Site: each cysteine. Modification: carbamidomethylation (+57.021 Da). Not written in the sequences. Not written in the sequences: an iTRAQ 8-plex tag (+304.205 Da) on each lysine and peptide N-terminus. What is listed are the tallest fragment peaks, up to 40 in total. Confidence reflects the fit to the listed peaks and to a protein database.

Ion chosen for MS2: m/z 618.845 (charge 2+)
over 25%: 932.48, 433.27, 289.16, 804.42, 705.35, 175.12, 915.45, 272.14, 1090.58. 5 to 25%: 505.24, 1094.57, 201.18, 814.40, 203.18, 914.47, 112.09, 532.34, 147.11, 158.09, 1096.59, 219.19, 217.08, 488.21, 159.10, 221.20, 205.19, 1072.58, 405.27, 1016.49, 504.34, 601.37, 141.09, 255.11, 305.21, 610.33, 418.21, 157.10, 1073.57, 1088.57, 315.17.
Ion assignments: y1 = 175.12; y2 = 289.16; y3 = 418.21; y4 = 505.24; y6 = 705.35; y7 = 804.42; b1 = 433.27; b2 = 532.34; y1-NH3 = 158.09; y2-NH3 = 272.14; y4-NH3 = 488.21; b3-H2O = 601.37; a1 = 405.27; a2 = 504.34; prec-NH3^2 = 610.33; internal SE = 217.08; immonium R-NH3 = 112.09
Hits: {"QVSLSENR": "99%"}
Monoisotopic mass: 1235.6777 Da; Intensity explained: 51%; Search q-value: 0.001; Order taken from the database: S3-L4

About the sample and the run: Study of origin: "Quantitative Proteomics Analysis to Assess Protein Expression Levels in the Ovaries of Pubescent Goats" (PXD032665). The biological source of the sample is Capra hircus. Experimental condition: strain: Anhui white goat; material: ovary; itraq mix: prepubertal and pubertal ovaries. Proteins were cut into peptides with trypsin. Measured on Q Exactive HF.